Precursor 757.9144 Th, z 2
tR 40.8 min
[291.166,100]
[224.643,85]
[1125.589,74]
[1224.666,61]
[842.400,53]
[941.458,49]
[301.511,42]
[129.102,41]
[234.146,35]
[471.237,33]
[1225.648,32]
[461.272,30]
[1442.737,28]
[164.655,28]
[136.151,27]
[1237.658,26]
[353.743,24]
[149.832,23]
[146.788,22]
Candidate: RVENVEDVLAVGSK
Confidence: 90%
PTMs: none; Molecular formula: C64H111N19O23; Calculated monoisotopic mass: 1513.8100 Da; Share of listed intensity explained: 53%; Protein match: Polyribonucleotide nucleotidyltransferase (pnp, A0ABY6IDH1); Organism: Streptomyces peucetius
Marked peaks: 129.10 y1-H2O | 234.15 y2 | 291.17 y3 | 461.27 y5 | 471.24 b8 2+ | 842.40 b7 | 1125.59 b10 | 1224.67 b11

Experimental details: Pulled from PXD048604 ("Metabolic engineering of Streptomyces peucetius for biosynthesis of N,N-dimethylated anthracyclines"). Biological source: Streptomyces peucetius subsp. caesius. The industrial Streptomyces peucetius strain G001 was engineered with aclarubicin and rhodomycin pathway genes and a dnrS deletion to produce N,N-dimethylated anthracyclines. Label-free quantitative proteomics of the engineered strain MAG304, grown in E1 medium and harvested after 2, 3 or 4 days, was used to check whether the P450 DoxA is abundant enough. Digestion was done with trypsin. Acquisition details: instrument Q Exactive HF, fragmentation HCD.